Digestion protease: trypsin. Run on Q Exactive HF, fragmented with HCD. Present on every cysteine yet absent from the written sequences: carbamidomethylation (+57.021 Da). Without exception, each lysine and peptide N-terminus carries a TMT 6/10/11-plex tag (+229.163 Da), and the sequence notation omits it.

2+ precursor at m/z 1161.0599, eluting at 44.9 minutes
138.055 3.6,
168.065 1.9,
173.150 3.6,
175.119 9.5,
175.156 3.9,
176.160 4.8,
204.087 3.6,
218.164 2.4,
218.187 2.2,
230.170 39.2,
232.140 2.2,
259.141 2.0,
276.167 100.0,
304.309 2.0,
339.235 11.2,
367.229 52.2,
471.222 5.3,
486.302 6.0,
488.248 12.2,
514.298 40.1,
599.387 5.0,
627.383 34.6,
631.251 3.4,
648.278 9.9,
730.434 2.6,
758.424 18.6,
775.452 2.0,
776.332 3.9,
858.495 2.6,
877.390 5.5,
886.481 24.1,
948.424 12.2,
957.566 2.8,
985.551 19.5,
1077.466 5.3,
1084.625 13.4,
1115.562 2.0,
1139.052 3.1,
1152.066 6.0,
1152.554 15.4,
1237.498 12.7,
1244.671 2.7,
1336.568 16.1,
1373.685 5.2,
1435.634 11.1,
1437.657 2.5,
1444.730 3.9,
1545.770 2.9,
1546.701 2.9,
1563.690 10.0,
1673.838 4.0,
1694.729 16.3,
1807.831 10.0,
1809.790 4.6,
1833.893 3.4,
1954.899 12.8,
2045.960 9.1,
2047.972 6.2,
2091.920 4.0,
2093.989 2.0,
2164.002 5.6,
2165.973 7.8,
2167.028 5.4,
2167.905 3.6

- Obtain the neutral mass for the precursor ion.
  M = (m/z − 1.00728) × 2 = 2320.105 Da.

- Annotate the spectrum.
  175.119 (y1 +R), 276.167 (y2 +T), 488.248 (y4 +PD), 648.278 (y5 +C), 776.332 (y6 +Q), 877.390 (y7 +T), 948.424 (y8 +A), 1077.466 (y9 +E), 1237.498 (y10 +C), 1336.568 (y11 +V), 1435.634 (y12 +V), 1563.690 (y13 +Q), 1694.729 (y14 +M), 1807.831 (y15 +I), 1954.899 (y16 +F), 367.229 (b1 +H), 514.298 (b2 +F), 627.383 (b3 +I), 758.424 (b4 +M), 886.481 (b5 +Q), 985.551 (b6 +V), 1084.625 (b7 +V), 1373.685 (b9 +CE), 1444.730 (b10 +A), 1545.770 (b11 +T), 1673.838 (b12 +Q), 2045.960 (b15 +CPD), 259.141 (y2-NH3), 471.222 (y4-NH3), 631.251 (y5-NH3), 339.235 (a1), 486.302 (a2), 599.387 (a3), 730.434 (a4), 1152.066 (p-H2O 2+), 1152.554 (p-NH3 2+), 230.170 (whole tag)

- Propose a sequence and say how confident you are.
  HFIMQVVCEATQCPDTR
Confidence in the match: 99%

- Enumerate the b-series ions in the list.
  b1, b2, b3, b4, b5, b6, b7, b9, b10, b11, b12 and b15.

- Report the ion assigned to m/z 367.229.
  The signal at m/z 367.229 corresponds to b1, namely the first residue (H), charge 1+.

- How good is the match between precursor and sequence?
  Calculation gives m/z 1161.0555, hence an error of +3.8 ppm.

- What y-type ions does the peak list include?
  y1, y2, y4, y5, y6, y7, y8, y9, y10, y11, y12, y13, y14, y15 and y16.